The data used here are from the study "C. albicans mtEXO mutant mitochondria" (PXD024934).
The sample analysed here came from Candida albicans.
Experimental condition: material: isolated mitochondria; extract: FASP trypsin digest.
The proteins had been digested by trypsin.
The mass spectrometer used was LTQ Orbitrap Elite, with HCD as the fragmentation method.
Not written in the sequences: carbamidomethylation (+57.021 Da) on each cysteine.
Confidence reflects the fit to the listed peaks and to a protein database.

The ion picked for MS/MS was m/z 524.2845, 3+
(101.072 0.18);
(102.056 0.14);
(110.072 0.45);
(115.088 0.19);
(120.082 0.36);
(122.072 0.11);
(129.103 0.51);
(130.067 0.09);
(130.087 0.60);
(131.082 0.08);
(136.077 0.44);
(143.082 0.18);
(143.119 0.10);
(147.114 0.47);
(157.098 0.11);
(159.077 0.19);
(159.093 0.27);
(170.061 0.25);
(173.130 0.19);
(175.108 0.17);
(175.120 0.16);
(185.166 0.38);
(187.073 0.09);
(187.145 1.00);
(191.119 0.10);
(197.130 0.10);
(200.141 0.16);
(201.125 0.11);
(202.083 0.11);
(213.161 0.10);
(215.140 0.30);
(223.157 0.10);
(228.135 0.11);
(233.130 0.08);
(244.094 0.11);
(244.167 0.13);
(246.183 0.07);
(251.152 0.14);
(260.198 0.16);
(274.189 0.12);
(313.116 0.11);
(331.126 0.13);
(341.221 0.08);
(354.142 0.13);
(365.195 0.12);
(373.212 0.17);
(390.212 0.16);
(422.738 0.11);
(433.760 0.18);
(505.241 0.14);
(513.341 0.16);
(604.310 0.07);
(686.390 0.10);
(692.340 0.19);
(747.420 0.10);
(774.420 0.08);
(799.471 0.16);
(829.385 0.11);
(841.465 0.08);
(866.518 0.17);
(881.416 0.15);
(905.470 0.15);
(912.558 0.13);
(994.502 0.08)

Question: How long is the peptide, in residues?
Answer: The peptide has 13 residues.

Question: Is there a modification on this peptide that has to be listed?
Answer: No, none to report.

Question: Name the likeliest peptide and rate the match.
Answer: {"VILNHLNYVDSQR": "99%"}

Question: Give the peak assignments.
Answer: 175.120: y1, 390.212: y3, 505.241: y4, 604.310: y5, 881.416: y7, 994.502: y8, 213.161: b2, 185.166: a2, 101.072: Imm-Q, 110.072: Imm-H, 136.077: Imm-Y
Probable second peptide in the scan: TIESNIIINAKPEK, charge 3, m/z 523.97; its peaks: 147.114: y1, 215.140: b2, 373.212: y3, 686.390: y6, 799.471: y7, 912.558: y8